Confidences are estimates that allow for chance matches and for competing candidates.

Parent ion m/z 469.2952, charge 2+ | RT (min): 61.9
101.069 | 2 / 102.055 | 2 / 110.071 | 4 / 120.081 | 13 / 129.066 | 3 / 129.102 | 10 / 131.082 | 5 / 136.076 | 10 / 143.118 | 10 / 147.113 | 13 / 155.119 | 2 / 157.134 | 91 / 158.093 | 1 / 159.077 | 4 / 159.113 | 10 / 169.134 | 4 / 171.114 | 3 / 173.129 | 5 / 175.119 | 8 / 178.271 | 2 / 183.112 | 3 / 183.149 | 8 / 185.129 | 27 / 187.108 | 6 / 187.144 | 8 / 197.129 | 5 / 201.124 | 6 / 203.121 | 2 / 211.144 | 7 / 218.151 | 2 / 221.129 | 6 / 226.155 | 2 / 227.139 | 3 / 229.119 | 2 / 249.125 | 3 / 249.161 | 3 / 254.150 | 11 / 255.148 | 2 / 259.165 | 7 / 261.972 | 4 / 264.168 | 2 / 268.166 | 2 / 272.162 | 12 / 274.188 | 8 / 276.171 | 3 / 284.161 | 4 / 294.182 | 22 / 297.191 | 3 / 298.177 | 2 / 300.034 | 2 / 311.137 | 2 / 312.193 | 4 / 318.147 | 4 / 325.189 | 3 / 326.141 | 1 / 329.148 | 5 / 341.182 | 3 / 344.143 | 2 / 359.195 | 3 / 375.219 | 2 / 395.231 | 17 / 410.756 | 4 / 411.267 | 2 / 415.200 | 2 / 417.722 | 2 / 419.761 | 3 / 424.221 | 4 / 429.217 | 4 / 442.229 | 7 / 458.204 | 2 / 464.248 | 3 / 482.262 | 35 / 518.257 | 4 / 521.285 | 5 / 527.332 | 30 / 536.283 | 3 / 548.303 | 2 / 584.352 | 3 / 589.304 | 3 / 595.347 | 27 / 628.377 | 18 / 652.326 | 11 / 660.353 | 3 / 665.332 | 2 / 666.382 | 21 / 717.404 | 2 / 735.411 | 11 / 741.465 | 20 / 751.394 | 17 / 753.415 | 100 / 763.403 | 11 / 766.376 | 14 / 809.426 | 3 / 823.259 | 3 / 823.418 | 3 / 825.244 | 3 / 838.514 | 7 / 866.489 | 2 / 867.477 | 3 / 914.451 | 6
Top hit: VPLTPLAAR, probability 90%
Monoisotopic mass: 936.5757 Da | Mass error: +0.2 ppm | Cleavages seen: 5 of 8 | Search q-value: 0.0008 | Residues whose order the peaks leave open: P5-A8
Labelled peaks:
527.332 y5
741.465 y7
628.377 y6
175.119 y1
838.514 y8
197.129 b2
169.134 a2
410.756 y8-H2O++
419.761 y8++
264.168 y5++
158.093 y1-NH3
Likely co-fragmented peptide: ALSAISTFK, 2+, precursor 469.27. Ions: y1 147.113, b2 185.129, b3 272.162, y2 294.182, y3 395.231, y4 482.262, y5 595.347, y6 666.382, y7 753.415

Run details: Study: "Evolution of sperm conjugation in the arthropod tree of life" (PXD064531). Conditions of this sample: organism: Cuerna striata; material: spermatostyles (pooled from several males); extract: SDS-PAGE gel slice, in-gel tryptic digest; fraction: gel slice 3. Digestion was done with trypsin. The peptides were measured on Orbitrap Fusion Lumos.